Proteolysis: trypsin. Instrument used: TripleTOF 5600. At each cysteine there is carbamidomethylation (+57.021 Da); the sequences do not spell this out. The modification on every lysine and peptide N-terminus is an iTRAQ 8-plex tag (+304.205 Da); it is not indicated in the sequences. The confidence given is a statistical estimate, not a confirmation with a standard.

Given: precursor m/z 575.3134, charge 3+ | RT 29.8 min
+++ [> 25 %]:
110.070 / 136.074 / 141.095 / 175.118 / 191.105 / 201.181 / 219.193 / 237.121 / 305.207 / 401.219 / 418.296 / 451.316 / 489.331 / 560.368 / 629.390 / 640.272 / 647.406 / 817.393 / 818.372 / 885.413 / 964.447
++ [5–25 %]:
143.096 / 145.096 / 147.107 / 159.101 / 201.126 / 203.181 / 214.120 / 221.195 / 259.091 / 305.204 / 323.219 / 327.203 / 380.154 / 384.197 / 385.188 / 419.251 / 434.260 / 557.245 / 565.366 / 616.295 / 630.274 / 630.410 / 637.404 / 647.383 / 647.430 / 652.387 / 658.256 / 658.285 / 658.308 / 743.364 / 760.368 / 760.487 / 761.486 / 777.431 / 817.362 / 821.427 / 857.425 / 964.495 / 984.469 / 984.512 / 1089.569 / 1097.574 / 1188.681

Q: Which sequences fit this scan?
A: LAASLFGGSSQPER (confident)

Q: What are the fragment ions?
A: 175.118 y1; 401.219 y3; 616.295 y5; 760.368 y7; 817.393 y8; 964.447 y9; 418.296 b1; 489.331 b2; 560.368 b3; 647.406 b4; 760.487 b5; 629.390 b4-H2O

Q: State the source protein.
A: AP-4 complex subunit epsilon (Ahy_Scaffold1g107287, A0A444WV44), residues 800 to 813.

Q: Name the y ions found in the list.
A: y1, y3, y5, y7, y8 and y9.